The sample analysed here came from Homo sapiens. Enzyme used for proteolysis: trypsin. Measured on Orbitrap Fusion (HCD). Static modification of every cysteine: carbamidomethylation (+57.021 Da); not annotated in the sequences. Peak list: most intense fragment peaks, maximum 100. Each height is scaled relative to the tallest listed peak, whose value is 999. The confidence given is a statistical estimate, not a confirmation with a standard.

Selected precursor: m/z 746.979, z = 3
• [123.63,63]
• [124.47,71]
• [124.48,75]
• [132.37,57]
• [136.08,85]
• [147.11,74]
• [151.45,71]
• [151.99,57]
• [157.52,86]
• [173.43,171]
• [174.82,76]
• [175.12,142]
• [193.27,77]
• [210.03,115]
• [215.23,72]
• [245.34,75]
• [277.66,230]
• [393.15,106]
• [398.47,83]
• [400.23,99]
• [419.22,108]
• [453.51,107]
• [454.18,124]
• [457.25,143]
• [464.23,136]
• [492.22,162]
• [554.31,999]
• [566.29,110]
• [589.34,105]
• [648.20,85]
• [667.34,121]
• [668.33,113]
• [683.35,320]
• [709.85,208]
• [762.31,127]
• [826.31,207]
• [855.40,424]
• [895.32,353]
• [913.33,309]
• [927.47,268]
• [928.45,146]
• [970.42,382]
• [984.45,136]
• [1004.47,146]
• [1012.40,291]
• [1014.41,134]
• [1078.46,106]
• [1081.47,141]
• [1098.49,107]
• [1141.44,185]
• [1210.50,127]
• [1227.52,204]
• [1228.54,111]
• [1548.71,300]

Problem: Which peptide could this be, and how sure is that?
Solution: M(ox)REDYDSVEQDGDEPGPQR
Match confidence: 99%
Other possibilities: none close

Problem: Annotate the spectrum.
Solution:
136.08 immonium Y
175.12 y1
277.66 y5++
400.23 y3
457.25 y4
554.31 y5
683.35 y6
826.31 b6
855.40 y8
895.32 b7-H2O
913.33 b7
970.42 y9
1012.40 b8
1081.47 y10-NH3
1098.49 y10
1141.44 b9
1210.50 y11-NH3
1227.52 y11

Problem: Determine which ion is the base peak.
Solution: Peak at m/z 554.31, assigned y5: the last 5 residues (PGPQR), charge 1+.

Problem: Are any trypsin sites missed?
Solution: The chain stayed uncut after R2, which makes 1.

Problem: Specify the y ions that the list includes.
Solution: y1, y3, y4, y5, y6, y8, y9, y10 and y11.

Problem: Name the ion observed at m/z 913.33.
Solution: m/z 913.33 represents b7, namely the first 7 residues (MREDYDS), charge 1+.